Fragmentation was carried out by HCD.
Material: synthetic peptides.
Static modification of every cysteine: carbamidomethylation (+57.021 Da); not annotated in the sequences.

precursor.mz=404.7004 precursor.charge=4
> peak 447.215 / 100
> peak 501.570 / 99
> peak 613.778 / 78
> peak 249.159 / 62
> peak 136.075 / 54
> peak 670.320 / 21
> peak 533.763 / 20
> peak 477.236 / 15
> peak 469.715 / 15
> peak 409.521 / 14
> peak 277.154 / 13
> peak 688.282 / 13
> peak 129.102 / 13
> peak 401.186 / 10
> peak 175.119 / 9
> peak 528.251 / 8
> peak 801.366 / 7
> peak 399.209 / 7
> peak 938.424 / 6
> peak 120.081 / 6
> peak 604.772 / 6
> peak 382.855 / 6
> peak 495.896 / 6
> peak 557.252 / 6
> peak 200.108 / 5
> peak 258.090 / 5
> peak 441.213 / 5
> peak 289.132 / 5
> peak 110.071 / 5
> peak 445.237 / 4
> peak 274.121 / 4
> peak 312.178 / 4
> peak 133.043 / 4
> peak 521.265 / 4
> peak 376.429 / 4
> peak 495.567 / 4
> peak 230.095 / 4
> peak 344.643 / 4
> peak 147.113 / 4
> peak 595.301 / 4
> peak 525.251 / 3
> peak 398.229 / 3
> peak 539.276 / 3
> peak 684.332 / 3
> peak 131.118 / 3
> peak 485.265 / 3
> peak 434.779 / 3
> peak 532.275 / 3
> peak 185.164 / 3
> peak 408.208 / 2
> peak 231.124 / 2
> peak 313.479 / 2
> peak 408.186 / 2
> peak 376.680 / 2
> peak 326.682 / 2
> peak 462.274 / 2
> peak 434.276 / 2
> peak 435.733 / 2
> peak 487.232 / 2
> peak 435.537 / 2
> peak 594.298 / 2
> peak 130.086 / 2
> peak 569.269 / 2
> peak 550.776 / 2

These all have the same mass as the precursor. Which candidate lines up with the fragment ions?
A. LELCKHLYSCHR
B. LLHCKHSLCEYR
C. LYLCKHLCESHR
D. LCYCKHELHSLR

C. In terms of matched b and y ions, the counts are 5 for A, 3 for B, 20 for C and 3 for D.

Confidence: 99%
Peaks accounted for:
ion	m/z
Imm-H	110.07
Imm-C(cam)	133.04
Imm-Y	136.08
y1	175.12
y3(2+)	200.11
a2	249.16
int LC	274.12
b2	277.15
int CK	289.13
y2	312.18
y7(3+)	313.48
y5(2+)	344.64
y11(4+)	376.43
y11(4+) isotope	376.68
y3	399.21
y6(2+)	401.19
y9(3+)	409.52
b10(3+)	435.54
y10(3+)	447.22
y7(2+)	469.72
y11(3+)	501.57
y8-17(2+)	525.25
y4	528.25
y8(2+)	533.76
int LCKH	539.28
y9-18(2+)	604.77
y9(2+)	613.78
y10(2+)	670.32
y5	688.28
y6	801.37
y7	938.42